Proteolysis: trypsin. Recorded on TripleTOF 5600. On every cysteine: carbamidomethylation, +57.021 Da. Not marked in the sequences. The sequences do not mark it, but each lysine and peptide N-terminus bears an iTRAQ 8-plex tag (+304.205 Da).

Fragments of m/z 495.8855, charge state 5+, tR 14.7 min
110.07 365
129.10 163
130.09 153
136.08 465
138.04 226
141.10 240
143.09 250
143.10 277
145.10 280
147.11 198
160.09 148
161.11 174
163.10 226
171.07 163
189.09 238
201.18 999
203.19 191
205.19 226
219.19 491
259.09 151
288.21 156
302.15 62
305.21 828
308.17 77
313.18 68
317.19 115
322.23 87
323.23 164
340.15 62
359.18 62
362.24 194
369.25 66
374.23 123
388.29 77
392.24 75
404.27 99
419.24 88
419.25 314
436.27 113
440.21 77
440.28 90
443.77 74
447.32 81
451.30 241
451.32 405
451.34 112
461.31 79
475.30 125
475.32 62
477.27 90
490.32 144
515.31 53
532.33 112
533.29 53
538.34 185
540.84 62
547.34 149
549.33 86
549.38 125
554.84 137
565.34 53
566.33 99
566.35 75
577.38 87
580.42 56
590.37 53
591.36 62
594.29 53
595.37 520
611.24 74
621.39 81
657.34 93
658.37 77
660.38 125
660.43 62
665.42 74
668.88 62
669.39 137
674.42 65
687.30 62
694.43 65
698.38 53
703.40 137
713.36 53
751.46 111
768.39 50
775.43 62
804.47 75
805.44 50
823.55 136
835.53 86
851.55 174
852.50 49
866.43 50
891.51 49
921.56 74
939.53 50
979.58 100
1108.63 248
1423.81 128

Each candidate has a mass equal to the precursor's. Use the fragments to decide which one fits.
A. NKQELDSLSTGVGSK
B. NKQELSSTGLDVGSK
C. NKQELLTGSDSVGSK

Selected: A, NKQELDSLSTGVGSK. Count the b and y ions that match: 16 for A, 11 for B and 11 for C.

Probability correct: 0.99
Fragment annotation: whole tag = 305.21 | b1 = 419.25 | y1 = 451.32 | b3++ = 490.32 | y2 = 538.34 | b4++ = 554.84 | y3-H2O = 577.38 | y3 = 595.37 | b6-NH3++ = 660.38 | b6++ = 668.88 | y4 = 694.43 | b7-H2O++ = 703.40 | y5 = 751.46 | a2 = 823.55 | b2 = 851.55 | y6 = 852.50 | b11++ = 891.51 | y7-H2O = 921.56 | y7 = 939.53 | b3 = 979.58 | b4 = 1108.63 | b7 = 1423.81